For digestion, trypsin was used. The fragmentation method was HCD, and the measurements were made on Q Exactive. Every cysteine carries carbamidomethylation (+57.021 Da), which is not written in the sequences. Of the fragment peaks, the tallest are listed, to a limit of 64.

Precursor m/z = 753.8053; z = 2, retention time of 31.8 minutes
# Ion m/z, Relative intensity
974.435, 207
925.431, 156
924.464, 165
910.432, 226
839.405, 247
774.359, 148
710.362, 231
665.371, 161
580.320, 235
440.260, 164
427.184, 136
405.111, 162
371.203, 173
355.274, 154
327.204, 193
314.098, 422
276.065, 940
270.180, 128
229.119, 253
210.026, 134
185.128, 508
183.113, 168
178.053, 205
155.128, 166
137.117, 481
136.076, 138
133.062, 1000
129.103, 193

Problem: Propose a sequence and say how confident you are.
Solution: {"DCEQAENWM[Oxidation]AAR[Label:13C(6)15N(4)]": "90%", "DCEQAENW[Oxidation]MAAR[Label:13C(6)15N(4)]": "10%"}
Positional isomers that this scan does not fully resolve.

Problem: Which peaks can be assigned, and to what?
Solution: 185.128 -> y1, 276.065 -> b2, 327.204 -> y3, 405.111 -> b3, 710.362 -> y6-CH4SO, 774.359 -> y6, 839.405 -> y7-CH4SO, 974.435 -> y8

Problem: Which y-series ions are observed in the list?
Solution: y1, y3, y6 and y8.